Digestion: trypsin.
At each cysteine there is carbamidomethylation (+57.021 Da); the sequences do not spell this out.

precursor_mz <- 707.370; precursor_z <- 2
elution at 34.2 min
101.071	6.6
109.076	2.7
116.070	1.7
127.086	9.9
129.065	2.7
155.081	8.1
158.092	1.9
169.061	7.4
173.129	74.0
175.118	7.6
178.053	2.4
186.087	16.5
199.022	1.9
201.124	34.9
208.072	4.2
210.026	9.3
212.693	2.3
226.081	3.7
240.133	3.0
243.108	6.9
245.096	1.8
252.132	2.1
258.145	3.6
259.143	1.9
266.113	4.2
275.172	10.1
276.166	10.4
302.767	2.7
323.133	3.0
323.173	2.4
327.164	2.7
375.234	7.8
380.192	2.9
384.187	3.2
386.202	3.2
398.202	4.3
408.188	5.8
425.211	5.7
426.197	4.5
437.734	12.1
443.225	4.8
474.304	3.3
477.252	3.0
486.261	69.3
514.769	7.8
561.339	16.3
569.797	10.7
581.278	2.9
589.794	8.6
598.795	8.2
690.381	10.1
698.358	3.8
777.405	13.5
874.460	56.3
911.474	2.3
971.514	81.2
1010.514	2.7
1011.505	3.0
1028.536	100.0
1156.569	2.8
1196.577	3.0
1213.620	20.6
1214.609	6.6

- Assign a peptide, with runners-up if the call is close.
  SIGQGPPSESVVTR
Certainty: 99%

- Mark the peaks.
  - 175.118: y1
- 276.166: y2
- 375.234: y3
- 474.304: y4
- 561.339: y5
- 690.381: y6
- 777.405: y7
- 874.460: y8
- 437.734: y8++
- 971.514: y9
- 486.261: y9++
- 1028.536: y10
- 514.769: y10++
- 1213.620: y12
- 201.124: b2
- 258.145: b3
- 386.202: b4
- 443.225: b5
- 158.092: y1-NH3
- 259.143: y2-NH3
- 477.252: y9-H2O++
- 1010.514: y10-H2O
- 1011.505: y10-NH3
- 569.797: y11-H2O++
- 1196.577: y12-NH3
- 598.795: y12-NH3++
- 240.133: b3-H2O
- 425.211: b5-H2O
- 426.197: b5-NH3
- 173.129: a2
- 698.358: precursor-H2O++
- 127.086: internal GP-CO
- 155.081: internal GP
- 186.087: internal GQ
- 243.108: internal GQG
- 252.132: internal GPP
- 380.192: internal QGPP
- 101.071: Imm-Q

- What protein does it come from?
  Receptor-type tyrosine-protein phosphatase S (Ptprs, B0V2N1, Mus musculus), residues 394 to 407 (shared; other genes: 2).

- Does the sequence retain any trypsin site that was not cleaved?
  None were missed.